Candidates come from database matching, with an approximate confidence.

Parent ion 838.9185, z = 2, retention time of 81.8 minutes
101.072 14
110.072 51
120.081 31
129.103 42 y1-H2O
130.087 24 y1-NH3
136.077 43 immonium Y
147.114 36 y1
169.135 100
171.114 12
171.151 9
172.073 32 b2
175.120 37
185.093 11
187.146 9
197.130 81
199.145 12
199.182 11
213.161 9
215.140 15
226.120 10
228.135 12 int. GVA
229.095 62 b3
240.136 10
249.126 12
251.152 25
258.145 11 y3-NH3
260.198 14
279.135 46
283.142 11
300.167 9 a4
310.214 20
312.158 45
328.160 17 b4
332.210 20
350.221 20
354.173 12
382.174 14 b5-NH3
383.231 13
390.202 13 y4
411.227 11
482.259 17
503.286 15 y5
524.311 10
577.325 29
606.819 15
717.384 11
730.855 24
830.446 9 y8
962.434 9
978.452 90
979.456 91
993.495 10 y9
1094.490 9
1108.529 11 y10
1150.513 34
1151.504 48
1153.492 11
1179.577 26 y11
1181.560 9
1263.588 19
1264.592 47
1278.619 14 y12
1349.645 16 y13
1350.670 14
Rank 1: NGGVAVADYNNVLDGAK
P(correct): 99%
Other candidates: -
PTMs: none | Bond coverage: 11 of 16 | Species: Candida albicans | Measured neutral mass: 1675.822 Da | Stretches of unproven order: N1-G2, N10-V12, D14-A16
Probable second peptide in the scan: VDPVLGDPNC(+57.02)GFVER, 2+, precursor 837.40. Ions: y1 = 175.12; b3 = 312.16; b4 = 411.23; b5 = 524.31; y8 = 978.45; y11 = 1263.59

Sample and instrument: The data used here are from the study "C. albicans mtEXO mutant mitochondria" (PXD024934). Taxonomy: Candida albicans. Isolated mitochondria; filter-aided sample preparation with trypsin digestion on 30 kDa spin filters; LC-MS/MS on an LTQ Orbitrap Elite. Conditions of this sample: material: isolated mitochondria; extract: FASP trypsin digest. Digestion of the proteins employed trypsin. Fragmentation: HCD; instrument: LTQ Orbitrap Elite.